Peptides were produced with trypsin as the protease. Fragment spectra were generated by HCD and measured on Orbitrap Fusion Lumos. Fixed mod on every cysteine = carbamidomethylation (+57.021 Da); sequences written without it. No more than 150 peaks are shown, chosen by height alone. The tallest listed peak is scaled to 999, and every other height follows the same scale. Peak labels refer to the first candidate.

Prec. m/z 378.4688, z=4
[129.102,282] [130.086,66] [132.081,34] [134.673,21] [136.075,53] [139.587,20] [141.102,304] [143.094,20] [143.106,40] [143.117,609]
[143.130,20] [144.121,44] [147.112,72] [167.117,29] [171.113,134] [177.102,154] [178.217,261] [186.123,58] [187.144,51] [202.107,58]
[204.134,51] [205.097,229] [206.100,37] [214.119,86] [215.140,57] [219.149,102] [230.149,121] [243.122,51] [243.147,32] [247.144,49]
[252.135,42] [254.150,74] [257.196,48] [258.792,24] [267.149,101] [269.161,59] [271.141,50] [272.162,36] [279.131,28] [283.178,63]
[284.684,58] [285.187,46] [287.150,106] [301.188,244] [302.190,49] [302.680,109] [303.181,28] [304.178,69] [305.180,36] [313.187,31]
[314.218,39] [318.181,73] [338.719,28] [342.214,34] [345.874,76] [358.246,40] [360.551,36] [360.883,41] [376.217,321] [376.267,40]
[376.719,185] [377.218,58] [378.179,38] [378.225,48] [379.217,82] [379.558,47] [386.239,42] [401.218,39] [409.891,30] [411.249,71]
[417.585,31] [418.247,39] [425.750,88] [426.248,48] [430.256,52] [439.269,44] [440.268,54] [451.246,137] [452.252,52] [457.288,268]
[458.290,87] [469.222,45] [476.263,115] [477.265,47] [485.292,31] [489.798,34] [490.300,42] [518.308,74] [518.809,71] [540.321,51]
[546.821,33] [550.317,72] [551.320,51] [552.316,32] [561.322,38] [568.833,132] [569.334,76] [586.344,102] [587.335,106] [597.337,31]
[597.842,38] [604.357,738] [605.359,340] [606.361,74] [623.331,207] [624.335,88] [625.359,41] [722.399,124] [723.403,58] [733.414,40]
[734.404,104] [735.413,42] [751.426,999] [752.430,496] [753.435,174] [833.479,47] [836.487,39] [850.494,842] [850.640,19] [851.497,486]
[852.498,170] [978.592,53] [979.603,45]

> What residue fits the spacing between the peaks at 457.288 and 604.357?
That is a gap of 147.069, so it matches phenylalanine (F) (residue mass 147.068).

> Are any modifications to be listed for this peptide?
Yes. Modification list: a diglycine remnant of ubiquitin on K5.

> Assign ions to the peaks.
147.112 (y1 +K), 204.134 (y2 +G), 301.188 (y3 +P), 457.288 (y4 +R), 604.357 (y5 +F), 302.680 (y5^2+), 751.426 (y6 +F), 376.217 (y6^2+), 850.494 (y7 +V), 425.750 (y7^2+), 546.821 (y8^2+ +K[+114.0429]), 597.337 (y9^2+ +T), 205.097 (b2 +FG), 318.181 (b3 +L), 129.102 (y1-H2O), 130.086 (y1-NH3), 186.123 (y2-H2O), 283.178 (y3-H2O), 587.335 (y5-NH3), 734.404 (y6-NH3), 401.218 (b4-H2O), 177.102 (a2), 143.117 (int. GL-CO), 171.113 (int. GL), 187.144 (int. LT-CO), 215.140 (int. LT), 219.149 (int. VF-CO), 247.144 (int. VF), 254.150 (int. GLT-H2O), 272.162 (int. GLT), 304.178 (int. FR), 314.218 (int. K[+114.0429]V-CO), 342.214 (int. K[+114.0429]V), 451.246 (int. FFR), 550.317 (int. VFFR), 144.121 (int. GL-CO isotope), 206.100 (b2 isotope), 302.190 (y3 isotope), 303.181 (y5^2+ isotope), 376.719 (y6^2+ isotope), 377.218 (y6^2+ 2nd isotope), 426.248 (y7^2+ isotope), 452.252 (int. FFR isotope), 458.290 (y4 isotope), 551.320 (int. VFFR isotope), 597.842 (y9^2+ isotope), 605.359 (y5 isotope), 606.361 (y5 2nd isotope), 735.413 (y6-NH3 isotope), 752.430 (y6 isotope), 753.435 (y6 2nd isotope), 851.497 (y7 isotope), 852.498 (y7 2nd isotope)

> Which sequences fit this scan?
FGLTK[+114.0429]VFFRPGK
Certainty: almost certain

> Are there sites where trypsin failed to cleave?
There are none.

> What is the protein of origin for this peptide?
Unconventional myosin-VI (MYO6, Q9UM54), residues 751 to 762.